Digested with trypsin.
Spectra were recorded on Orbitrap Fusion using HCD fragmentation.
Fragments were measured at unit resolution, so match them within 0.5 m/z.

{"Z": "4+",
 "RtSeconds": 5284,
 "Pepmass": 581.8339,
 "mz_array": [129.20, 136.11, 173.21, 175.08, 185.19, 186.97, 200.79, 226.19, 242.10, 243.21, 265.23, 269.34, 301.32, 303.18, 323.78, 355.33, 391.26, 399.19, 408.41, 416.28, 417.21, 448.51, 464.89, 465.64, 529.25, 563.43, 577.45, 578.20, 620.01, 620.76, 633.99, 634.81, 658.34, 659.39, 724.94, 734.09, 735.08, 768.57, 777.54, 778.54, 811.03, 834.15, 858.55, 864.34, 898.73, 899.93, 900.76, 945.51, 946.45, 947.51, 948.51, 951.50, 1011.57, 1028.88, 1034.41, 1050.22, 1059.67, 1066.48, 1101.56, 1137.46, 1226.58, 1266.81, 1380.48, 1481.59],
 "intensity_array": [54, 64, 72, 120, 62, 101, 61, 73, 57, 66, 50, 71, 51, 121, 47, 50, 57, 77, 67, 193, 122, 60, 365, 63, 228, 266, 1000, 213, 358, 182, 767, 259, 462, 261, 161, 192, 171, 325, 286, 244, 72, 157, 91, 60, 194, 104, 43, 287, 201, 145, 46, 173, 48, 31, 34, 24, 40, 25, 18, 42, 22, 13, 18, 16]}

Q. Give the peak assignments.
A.
- 175.08: y1 +R
- 303.18: y2 +Q
- 416.28: y3 +L
- 529.25: y4 +L
- 265.23: y4^2
- 658.34: y5 +E
- 858.55: y7 +SI
- 945.51: y8 +S
- 391.26: b6^2
- 464.89: b7^2 +F
- 1266.81: b10 +PQI
- 633.99: b10^2
- 734.09: b12^2 +LS
- 777.54: b13^2 +S
- 834.15: b14^2 +I
- 898.73: b15^2 +E
- 399.19: y3-NH3
- 724.94: b12-H2O^2
- 768.57: b13-H2O^2
- 129.20: a1
- 659.39: y5+i
- 946.45: y8+i

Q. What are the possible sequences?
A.
* REERPLFPQILSSIELLQR: high, 99%

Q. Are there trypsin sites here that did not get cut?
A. 1 missed: after R1.

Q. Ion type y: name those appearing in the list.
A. y1, y2, y3, y4, y5, y7 and y8.

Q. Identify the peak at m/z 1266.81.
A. m/z 1266.81 represents b10, namely the first 10 residues (REERPLFPQI), charge 1+.

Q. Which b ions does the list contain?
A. b6, b7, b10, b12, b13, b14 and b15.